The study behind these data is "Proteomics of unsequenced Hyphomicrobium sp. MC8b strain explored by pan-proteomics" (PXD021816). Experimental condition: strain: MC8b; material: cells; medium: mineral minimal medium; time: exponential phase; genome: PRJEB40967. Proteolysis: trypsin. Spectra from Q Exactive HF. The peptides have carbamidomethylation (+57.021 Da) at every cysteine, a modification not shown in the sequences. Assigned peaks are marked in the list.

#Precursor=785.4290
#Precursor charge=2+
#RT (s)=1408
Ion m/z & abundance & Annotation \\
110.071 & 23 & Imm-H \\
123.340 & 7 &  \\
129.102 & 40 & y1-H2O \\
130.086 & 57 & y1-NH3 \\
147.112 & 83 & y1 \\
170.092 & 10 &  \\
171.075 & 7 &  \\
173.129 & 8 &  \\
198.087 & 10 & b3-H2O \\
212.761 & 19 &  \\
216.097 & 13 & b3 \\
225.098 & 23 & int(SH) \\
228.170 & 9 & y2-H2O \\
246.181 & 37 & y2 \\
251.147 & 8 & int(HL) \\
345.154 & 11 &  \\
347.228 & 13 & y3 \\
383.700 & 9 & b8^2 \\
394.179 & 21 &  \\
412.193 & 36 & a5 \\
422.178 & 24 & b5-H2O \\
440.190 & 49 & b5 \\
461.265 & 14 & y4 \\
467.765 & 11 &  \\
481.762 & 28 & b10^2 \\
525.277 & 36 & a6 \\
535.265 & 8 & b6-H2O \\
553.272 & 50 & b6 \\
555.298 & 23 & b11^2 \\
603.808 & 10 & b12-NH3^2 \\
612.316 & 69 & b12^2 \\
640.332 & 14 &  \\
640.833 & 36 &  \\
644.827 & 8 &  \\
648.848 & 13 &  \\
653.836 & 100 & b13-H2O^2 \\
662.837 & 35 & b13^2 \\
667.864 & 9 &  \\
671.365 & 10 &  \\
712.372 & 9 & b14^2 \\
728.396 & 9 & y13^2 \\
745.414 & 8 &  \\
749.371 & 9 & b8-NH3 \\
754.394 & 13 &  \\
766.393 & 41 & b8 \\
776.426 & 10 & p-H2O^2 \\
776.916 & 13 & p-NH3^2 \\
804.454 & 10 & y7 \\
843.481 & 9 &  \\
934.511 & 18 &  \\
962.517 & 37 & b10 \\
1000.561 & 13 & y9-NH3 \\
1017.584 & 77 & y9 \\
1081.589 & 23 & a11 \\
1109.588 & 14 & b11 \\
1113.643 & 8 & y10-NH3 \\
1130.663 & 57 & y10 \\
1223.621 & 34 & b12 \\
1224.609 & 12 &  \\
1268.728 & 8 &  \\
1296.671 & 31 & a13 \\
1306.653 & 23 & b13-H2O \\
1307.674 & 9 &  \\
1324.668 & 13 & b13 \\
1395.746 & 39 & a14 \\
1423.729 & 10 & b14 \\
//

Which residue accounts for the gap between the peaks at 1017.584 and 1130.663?
The interval measures 113.079 and matches leucine or isoleucine (L/I), residue mass 113.084.

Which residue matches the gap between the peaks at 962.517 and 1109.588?
The difference is 147.071, which corresponds to phenylalanine (F), residue mass 147.068.

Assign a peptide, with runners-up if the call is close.
GGTSHLGRPVFNTVK
Reliability: 99%

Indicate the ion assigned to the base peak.
The ion b13-H2O^2 accounts for m/z 653.836: the first 13 residues (GGTSHLGRPVFNT), charge 2+ after loss of water.